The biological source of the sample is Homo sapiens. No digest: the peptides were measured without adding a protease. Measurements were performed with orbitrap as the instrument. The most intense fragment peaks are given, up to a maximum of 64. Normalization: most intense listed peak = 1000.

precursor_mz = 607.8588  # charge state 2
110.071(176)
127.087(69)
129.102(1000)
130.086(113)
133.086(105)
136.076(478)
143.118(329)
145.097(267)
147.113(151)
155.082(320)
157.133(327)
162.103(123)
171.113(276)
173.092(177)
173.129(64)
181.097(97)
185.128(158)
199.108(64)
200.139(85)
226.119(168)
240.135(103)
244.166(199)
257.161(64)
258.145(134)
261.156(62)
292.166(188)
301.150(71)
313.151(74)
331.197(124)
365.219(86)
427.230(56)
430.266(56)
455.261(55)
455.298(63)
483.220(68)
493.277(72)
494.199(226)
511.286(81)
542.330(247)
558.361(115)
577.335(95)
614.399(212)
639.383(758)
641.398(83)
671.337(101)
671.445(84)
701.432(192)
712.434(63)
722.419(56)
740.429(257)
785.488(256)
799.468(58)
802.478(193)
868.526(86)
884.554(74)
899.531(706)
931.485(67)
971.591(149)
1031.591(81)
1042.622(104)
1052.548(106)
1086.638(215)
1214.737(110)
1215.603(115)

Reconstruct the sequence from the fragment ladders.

The 2+ precursor ion, m/z 607.8588, has neutral mass 1213.703 Da.

Here is the y series, read from the C-terminus and starting from water plus a proton (19.018):
y1 147.113: +128.095 = K
y2 244.166: +97.053 = P
y3 331.197: +87.031 = S
y4 430.266: +99.069 = V
y5 558.361: +128.095 = K
y6 671.445: +113.084 = L/I
y7 785.488: +114.043 = N
y8 884.554: +99.066 = V
y9 971.591: +87.037 = S
y10 1042.622: +71.031 = A
Beyond the last y ion, up to the whole peptide (MH+): 172.09 = possibly A + T (order not shown)

Result: [172.09]ASVNLKVSPK, incomplete where a mass is shown. I and L are not distinguished.

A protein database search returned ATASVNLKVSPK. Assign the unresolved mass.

Gap 172.09 -> AT (172.085)
Its calculated mass is 1213.703 Da, and the precursor gives 1213.703.

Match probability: 0.99
Fragment assignments: 129.102 -> y1-H2O, 130.086 -> y1-NH3, 145.097 -> a2, 147.113 -> y1, 155.082 -> b2-H2O, 173.092 -> b2, 226.119 -> b3-H2O, 240.135 -> ASV-H2O internal, 244.166 -> y2, 258.145 -> ASV internal, 301.150 -> SVN internal, 313.151 -> b4-H2O, 331.197 -> y3, 430.266 -> y4, 455.298 -> VNLK internal, 558.361 -> y5, 671.445 -> y6, 785.488 -> y7, 884.554 -> y8, 971.591 -> y9, 1042.622 -> y10
Probable second peptide in the scan: AIYKTPPGIQK [z=2] - 185.128 -> b2, 542.330 -> y5, 577.335 -> b5, 639.383 -> y6, 740.429 -> y7, 868.526 -> y8, 1031.591 -> y9